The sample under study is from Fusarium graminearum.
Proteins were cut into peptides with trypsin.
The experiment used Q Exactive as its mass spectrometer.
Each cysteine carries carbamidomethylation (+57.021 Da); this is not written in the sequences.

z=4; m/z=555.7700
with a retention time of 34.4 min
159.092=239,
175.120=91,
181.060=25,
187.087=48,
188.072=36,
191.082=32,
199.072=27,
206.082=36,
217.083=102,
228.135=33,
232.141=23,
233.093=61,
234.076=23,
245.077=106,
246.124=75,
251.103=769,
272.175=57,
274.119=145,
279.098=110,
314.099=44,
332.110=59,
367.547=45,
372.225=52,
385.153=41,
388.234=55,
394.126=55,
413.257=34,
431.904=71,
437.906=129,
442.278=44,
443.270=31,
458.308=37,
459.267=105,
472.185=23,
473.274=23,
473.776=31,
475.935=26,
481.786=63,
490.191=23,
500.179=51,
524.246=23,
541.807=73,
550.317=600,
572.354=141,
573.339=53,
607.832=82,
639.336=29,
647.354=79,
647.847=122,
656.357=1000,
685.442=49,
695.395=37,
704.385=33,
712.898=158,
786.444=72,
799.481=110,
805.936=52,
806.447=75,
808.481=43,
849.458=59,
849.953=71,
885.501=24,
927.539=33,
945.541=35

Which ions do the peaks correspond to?
175.12 [y1 +R] | 442.28 [y4 +PVA] | 413.26 [y7^2 +INR] | 481.79 [y8^2 +H] | 550.32 [y9^2 +H] | 607.83 [y10^2 +D] | 656.36 [y11^2 +P] | 437.91 [y11^3] | 712.90 [y12^2 +I] | 805.94 [y13^2 +W] | 849.46 [y14^2 +S] | 279.10 [b2 +DY] | 394.13 [b3 +D] | 695.40 [y6-NH3] | 808.48 [y7-NH3] | 945.54 [y8-NH3] | 473.27 [y8-NH3^2] | 541.81 [y9-NH3^2] | 647.35 [y11-H2O^2] | 647.85 [y11-NH3^2] | 704.39 [y12-NH3^2] | 251.10 [a2] | 199.07 [internal-ES-H2O] | 217.08 [internal-ES] | 228.14 [internal-IN] | 245.08 [internal-DE] | 246.12 [internal-SW-CO] | 274.12 [internal-SW] | 314.10 [internal-DES-H2O] | 332.11 [internal-DES] | 159.09 [imm(W)] | 849.95 [y14^2 iso1]

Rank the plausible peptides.
DYDESWIPDHHINRPVAR
Confidence in the match: 99%

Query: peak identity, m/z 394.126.
Peak m/z 394.126 -> b3: the first 3 residues (DYD), charge 1+.

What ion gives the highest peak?
m/z 656.357 is assigned as y11^2, that is, the last 11 residues (PDHHINRPVAR), charge 2+.